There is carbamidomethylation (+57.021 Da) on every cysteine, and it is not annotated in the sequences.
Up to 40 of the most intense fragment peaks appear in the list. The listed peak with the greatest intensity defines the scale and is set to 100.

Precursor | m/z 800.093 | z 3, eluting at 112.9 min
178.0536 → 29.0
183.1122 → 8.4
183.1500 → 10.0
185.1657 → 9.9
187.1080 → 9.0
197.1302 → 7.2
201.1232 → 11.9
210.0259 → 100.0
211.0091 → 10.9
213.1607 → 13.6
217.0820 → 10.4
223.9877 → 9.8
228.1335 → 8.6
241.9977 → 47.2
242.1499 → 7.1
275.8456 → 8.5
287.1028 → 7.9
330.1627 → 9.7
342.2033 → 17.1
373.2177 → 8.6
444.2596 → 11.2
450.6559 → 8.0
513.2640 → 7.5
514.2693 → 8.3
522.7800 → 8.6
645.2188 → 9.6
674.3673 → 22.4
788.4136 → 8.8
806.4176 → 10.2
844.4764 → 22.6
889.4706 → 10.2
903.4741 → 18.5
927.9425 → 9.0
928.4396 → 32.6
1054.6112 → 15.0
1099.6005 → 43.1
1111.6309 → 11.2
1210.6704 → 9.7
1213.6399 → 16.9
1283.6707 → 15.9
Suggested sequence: HIKDQPPVEAGDGPIGLVMAPTR
Est. probability: 90%
Formula: C105H172N30O32S | Calculated monoisotopic mass: 2397.2475 Da | Neutral mass: 2397.257 Da
Matched peaks: {"y8": 844.4764, "y6": 674.3673, "b18-H2O²⁺": 903.4741, "y13": 1283.6707, "y10": 1054.6112, "y11": 1111.6309, "y4": 444.2596, "b16²⁺": 806.4176, "y3": 373.2177, "b9²⁺": 522.7800, "b9-NH3²⁺": 514.2693}

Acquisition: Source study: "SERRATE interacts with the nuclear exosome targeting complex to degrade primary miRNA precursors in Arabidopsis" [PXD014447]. Sample from Arabidopsis thaliana. Digestion enzyme: trypsin. Spectrometer: Q Exactive.